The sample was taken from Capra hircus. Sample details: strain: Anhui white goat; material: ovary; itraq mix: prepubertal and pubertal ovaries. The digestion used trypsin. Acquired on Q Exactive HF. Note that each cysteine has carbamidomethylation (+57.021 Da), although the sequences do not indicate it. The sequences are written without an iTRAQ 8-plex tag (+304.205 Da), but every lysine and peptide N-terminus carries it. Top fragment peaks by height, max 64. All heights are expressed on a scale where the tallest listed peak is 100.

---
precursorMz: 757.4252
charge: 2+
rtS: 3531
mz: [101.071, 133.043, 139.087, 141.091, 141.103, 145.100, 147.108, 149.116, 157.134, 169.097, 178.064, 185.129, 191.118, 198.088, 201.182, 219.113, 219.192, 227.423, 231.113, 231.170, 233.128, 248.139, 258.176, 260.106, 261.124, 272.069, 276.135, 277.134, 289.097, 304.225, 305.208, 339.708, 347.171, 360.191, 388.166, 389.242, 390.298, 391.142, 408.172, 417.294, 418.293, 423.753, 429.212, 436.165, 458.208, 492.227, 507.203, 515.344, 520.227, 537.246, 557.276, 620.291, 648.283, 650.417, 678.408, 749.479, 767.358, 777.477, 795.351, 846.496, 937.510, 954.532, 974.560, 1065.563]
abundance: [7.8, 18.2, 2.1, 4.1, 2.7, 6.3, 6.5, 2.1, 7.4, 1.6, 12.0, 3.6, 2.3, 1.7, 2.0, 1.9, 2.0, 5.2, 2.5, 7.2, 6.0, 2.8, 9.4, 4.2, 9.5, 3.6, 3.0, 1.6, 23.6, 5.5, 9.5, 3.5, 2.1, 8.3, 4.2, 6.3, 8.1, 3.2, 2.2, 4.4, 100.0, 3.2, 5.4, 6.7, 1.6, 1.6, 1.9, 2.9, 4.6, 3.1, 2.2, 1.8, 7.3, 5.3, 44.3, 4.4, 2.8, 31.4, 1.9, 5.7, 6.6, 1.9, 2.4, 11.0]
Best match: LPYVCQFAIV (98%)
Monoisotopic mass: 1512.8317 Da
Share of listed intensity explained: 66%
Neutral mass: 1512.836 Da
Ions assigned:
  101.071 immonium Q
  133.043 immonium C(cam)
  157.134 int(AI-CO)
  185.129 int(AI)
  191.118 int(FA-CO)
  219.113 int(FA)
  231.170 y2
  260.106 int(VC)
  289.097 int(CQ)
  305.208 cleaved tag
  347.171 int(QFA)
  360.191 int(PYV)
  390.298 a1
  418.293 b1
  436.165 int(CQF)
  515.344 b2
  650.417 a3
  678.408 b3
  749.479 a4
  777.477 b4
  937.510 b5
  1065.563 b6